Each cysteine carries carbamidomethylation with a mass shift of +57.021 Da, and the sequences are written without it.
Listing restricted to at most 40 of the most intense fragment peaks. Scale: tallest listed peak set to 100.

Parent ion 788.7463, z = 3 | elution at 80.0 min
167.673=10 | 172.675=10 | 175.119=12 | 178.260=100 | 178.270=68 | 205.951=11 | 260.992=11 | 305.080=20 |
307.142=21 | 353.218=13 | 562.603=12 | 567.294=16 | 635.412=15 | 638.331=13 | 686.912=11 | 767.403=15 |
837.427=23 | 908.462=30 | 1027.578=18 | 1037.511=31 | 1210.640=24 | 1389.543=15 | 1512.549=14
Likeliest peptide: TPIPILTYQGGSVEAAQAFLCK - 90%
Modified residues: only the fixed ones
Molecular formula: C107H170N26O32S
Explained intensity: 37%
Bond coverage: 8 of 21
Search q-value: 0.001
Precursor neutral mass: 2363.217 Da
Order not shown by the fragments: T1-L6, T7-Q9, G10-V13, A16-Q17, F19-L20, C21-K22
Ion assignments:
167.673=10 = n/a | 172.675=10 = n/a | 175.119=12 = n/a | 178.260=100 = n/a | 178.270=68 = n/a | 205.951=11 = n/a | 260.992=11 = n/a | 305.080=20 = n/a |
307.142=21 = y2 | 353.218=13 = n/a | 562.603=12 = n/a | 567.294=16 = y4 | 635.412=15 = b6 | 638.331=13 = y5 | 686.912=11 = n/a | 767.403=15 = n/a |
837.427=23 = y7 | 908.462=30 = y8 | 1027.578=18 = b9 | 1037.511=31 = y9 | 1210.640=24 = b12-H2O | 1389.543=15 = n/a | 1512.549=14 = n/a

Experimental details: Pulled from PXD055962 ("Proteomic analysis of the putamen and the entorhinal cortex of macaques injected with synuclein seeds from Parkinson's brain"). Baboons were injected in the striatum with small or large alpha-synuclein proteopathic seeds purified from Parkinson's disease brains to study prion-like spreading in primates. Proteomics of the putamen (local) and entorhinal cortex (distant) was performed to assess temporal and spatial responses to seed injection. Proteins were subjected to digestion with trypsin. Spectra from Orbitrap Fusion Lumos, fragmentation method HCD.